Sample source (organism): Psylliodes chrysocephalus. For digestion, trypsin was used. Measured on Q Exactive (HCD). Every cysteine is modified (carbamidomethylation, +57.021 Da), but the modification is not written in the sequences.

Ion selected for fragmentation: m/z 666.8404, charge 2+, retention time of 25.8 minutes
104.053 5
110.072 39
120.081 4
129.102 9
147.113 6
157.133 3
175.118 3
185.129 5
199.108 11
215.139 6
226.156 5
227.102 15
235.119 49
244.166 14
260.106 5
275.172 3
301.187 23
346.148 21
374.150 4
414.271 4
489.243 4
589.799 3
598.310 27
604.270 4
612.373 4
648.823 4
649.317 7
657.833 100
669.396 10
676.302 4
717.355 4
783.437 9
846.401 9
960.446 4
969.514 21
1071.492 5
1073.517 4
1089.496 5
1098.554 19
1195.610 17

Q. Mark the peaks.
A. 657.833: precursor-H2O^2, 235.119: b(2), 110.072: immonium H, 598.310: y(11)^2, 301.187: y(3), 969.514: y(9), 346.148: b(3)-H2O, 1098.554: y(10), 1195.610: y(11), 227.102: internal PE, 244.166: y(2), 199.108: internal PT, 669.396: y(7), 783.437: y(8), 129.102: y(1)-H2O, 147.113: y(1), 215.139: internal TL, 1071.492: b(10)-H2O, 226.156: y(2)-H2O, 612.373: y(6), 414.271: y(4), 589.799: y(11)-NH3^2

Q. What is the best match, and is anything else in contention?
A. HPEWNGPTLGPK [very high, 99%]

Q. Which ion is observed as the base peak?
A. The signal at m/z 657.833 is annotated precursor-H2O^2: the whole peptide after loss of water.

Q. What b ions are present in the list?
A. b2.